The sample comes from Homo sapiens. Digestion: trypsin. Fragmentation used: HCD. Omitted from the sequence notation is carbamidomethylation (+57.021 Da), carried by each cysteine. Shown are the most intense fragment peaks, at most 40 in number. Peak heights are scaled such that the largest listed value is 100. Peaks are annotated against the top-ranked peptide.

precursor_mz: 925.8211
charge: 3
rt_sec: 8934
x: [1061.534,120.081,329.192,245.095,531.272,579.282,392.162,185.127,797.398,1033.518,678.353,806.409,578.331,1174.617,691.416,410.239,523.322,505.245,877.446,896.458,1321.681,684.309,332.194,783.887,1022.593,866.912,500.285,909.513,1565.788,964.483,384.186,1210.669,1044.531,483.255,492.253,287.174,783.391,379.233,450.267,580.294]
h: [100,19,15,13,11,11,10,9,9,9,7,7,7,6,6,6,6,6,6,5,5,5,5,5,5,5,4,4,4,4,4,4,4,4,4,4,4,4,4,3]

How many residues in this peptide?
Number of residues: 26.

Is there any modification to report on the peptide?
Yes, the peptide is modified: oxidation on M14.

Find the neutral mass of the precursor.
Evaluating 3 × (m/z − 1.00728) gives 2774.441 Da.

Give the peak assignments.
329.192 = y3+ +PGR; 492.253 = y4+ +Y; 579.282 = y5+ +S; 678.353 = y6+ +V; 806.409 = y7+ +Q; 877.446 = y8+ +A; 964.483 = y9+ +S; 1061.534 = y10+ +P; 531.272 = y10++; 1174.617 = y11+ +L; 1321.681 = y12+ +F; 1565.788 = y14+ +PM[+15.9949]; 783.391 = y14++; 1033.518 = y19++; 185.127 = b2+ +AL; 332.194 = b3+ +F; 500.285 = b5+ +PA; 909.513 = b9+; 1022.593 = b10+ +I; 1210.669 = b12+ +ST; 245.095 = int(PM[+15.9949]); 379.233 = int(PAPL); 384.186 = int(PSAQ); 392.162 = int(PM[+15.9949]F); 410.239 = int(PLAQ); 450.267 = int(PAPLA); 483.255 = int(PSAQV); 505.245 = int(PM[+15.9949]FL); 523.322 = int(PLAQI); 120.081 = imm(F); 783.887 = y14++ isotope

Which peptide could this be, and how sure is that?
1) ALFPAPLAQISTPM[+15.9949]FLPSAQVSYPGR 99%

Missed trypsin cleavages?
The peptide contains none.

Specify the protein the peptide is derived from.
RING finger protein 214 (RNF214, Q8ND24), residues 622 to 647.